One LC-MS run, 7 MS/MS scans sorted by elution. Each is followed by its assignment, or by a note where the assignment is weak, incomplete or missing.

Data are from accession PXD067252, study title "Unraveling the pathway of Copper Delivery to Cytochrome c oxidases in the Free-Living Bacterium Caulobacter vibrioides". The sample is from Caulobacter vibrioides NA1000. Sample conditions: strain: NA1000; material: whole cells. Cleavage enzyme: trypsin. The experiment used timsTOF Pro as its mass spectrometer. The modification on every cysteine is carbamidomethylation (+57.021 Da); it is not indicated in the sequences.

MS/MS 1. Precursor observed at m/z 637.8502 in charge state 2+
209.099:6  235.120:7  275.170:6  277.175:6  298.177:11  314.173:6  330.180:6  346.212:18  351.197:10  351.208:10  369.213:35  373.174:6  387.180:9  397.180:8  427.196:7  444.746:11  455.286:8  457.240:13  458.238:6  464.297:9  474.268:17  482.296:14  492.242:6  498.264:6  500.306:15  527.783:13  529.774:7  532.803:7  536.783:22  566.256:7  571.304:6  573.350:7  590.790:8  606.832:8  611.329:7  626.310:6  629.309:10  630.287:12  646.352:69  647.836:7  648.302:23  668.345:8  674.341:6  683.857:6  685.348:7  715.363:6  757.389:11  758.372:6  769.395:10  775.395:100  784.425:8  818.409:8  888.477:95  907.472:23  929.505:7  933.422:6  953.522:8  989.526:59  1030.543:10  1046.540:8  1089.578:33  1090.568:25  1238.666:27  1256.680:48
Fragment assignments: 275.170: y3 | 346.212: y4 | 474.268: y5 | 646.352: y7 | 775.395: y8 | 888.477: y9 | 444.746: y9++ | 989.526: y10 | 1090.568: y11 | 500.306: b5 | 929.505: b9 | 457.240: y5-NH3 | 757.389: y8-H2O | 758.372: y8-NH3 | 536.783: y11-H2O++ | 369.213: b4-H2O | 482.296: b5-H2O | 611.329: b6-H2O
Best candidate: ALTTLETAQAAGK
Confidence: confident
Runners-up: nothing close
Explained intensity: 53%

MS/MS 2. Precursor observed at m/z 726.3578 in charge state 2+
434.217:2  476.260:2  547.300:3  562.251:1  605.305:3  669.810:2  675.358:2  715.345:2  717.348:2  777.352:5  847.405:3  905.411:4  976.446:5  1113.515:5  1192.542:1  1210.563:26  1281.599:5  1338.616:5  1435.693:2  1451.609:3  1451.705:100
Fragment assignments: 605.305: y5 | 777.352: y7 | 905.411: y8 | 976.446: y9 | 1113.515: y10 | 1210.563: y11 | 1281.599: y12 | 1338.616: y13 | 669.810: y13++ | 476.260: b5 | 547.300: b6 | 675.358: b7 | 847.405: b9 | 1192.542: y11-H2O | 715.345: b8-NH3 | 717.348: p-H2O++ | 1451.705: p | 434.217: int PHAQ
Best candidate: IGAPHAQGDGEMLR
Confidence: confident
Runners-up: nothing close
Explained intensity: 97%

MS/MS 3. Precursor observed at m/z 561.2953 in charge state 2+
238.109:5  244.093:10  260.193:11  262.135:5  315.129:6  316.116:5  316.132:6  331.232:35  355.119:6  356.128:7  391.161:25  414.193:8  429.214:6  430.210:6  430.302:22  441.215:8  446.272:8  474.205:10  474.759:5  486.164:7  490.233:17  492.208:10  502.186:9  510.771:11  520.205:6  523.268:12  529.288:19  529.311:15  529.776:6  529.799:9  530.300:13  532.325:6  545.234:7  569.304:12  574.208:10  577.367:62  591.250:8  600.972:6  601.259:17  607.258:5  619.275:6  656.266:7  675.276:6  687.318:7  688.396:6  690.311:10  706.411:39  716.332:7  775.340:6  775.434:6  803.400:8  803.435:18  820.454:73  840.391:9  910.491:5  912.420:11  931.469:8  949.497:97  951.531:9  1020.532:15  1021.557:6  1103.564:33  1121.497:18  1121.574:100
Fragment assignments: 260.193: y2 | 331.232: y3 | 430.302: y4 | 577.367: y5 | 706.411: y6 | 820.454: y7 | 949.497: y8 | 1020.532: y9 | 510.771: y9++ | 688.396: y6-H2O | 803.435: y7-NH3 | 1121.574: p | 244.093: int EN | 315.129: int AEN | 391.161: int NEF | 520.205: int ENEF
Best candidate: TAENEFVALK
Confidence: confident
Runners-up: nothing close
Explained intensity: 55%

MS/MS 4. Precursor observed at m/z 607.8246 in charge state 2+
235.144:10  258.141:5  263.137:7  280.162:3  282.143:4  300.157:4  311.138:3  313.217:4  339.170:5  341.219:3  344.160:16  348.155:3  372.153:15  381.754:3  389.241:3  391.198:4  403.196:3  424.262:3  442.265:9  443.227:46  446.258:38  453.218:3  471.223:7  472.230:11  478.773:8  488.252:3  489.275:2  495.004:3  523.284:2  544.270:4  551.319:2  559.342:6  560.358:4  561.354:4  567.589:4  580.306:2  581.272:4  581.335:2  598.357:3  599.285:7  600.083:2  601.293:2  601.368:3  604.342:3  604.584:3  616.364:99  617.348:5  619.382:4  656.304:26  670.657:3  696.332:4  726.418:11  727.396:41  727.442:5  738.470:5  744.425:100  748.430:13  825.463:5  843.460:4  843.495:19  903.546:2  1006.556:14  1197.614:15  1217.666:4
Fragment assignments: 389.241: y3 | 446.258: y4 | 559.342: y5 | 616.364: y6 | 744.425: y7 | 843.495: y8 | 1006.556: y9 | 372.153: b3 | 471.223: b4 | 599.285: b5 | 656.304: b6 | 258.141: y2-H2O | 598.357: y6-H2O | 726.418: y7-H2O | 727.396: y7-NH3 | 453.218: b4-H2O | 581.272: b5-H2O | 344.160: a3 | 443.227: a4 | 235.144: int YV-CO | 263.137: int YV | 282.143: int GLE-H2O | 300.157: int GLE | 341.219: int GLGL | 391.198: int YVQ | 488.252: int PYVQ
Best candidate: [-18.0106]-EPYVQGLGLEK
Confidence: likely
Runners-up: nothing close

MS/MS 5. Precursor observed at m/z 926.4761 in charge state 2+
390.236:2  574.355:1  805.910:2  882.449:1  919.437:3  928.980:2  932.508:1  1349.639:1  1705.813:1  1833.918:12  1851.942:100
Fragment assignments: 390.236: y4 | 574.355: y6 | 805.910: y18++ | 1349.639: b15 | 1705.813: b19 | 1851.942: p
Best candidate: QIAGAALGTDGSVDAITAAK and a sodium ion in place of a proton (+21.982 Da), position not fixed by the fragments
Confidence: possible
Runners-up: nothing close

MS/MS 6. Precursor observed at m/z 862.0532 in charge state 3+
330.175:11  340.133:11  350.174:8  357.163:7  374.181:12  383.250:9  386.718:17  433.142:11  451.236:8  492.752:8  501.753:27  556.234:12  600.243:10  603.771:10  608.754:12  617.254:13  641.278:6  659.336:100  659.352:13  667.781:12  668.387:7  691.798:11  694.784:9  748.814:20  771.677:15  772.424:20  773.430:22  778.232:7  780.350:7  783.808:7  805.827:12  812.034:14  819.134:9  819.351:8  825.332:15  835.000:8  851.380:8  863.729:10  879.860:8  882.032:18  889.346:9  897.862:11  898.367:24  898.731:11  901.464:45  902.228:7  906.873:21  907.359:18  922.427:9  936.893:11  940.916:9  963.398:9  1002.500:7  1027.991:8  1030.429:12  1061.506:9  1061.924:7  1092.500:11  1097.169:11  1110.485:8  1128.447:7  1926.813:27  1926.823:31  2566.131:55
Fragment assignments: 659.336: y6 | 330.175: y6++ | 772.424: y7 | 386.718: y7++ | 901.464: y8 | 451.236: y8++ | 1002.500: y9 | 501.753: y9++ | 617.254: b11++ | 906.873: b16++ | 963.398: b17++ | 492.752: y9-H2O++ | 897.862: b16-H2O++
Best candidate: WSTAPHDTSYSFDSTELPVNSN[+0.9840]K
Confidence: unlikely
Runners-up: WSTAPHDTSYSFDSTELPVN[+0.9840]SNK - unlikely
The site of the modification is ambiguous.

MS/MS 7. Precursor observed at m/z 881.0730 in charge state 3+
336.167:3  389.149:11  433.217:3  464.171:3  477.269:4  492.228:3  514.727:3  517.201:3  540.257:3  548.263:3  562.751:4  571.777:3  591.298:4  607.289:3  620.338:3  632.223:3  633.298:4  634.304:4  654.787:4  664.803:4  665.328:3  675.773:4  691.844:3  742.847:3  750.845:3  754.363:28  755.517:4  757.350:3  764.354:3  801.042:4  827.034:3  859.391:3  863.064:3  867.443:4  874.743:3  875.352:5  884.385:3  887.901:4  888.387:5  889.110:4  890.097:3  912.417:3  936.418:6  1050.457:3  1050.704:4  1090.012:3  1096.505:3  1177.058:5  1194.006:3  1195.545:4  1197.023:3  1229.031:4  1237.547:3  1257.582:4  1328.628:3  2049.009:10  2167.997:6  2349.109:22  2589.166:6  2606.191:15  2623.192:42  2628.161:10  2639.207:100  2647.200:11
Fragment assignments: 591.298: y5 | 754.363: y6 | 867.443: y7 | 1096.505: y9 | 750.845: y13++ | 2049.009: y18 | 464.171: b4 | 514.727: b9++ | 887.901: b16++ | 540.257: y9-NH3++ | 389.149: b3-H2O | 632.223: b6-H2O | 562.751: b10-NH3++ | 1195.545: b11-NH3 | 764.354: b14-H2O++
Best candidate: QYN[+0.9840]GEGIQHLAMTTDNIYDTVEK
Confidence: likely
Runners-up: QYNGEGIQ[+0.9840]HLAMTTDNIYDTVEK - unlikely; Q[+0.9840]YNGEGIQHLAMTTDNIYDTVEK - unlikely
The site of the modification is ambiguous.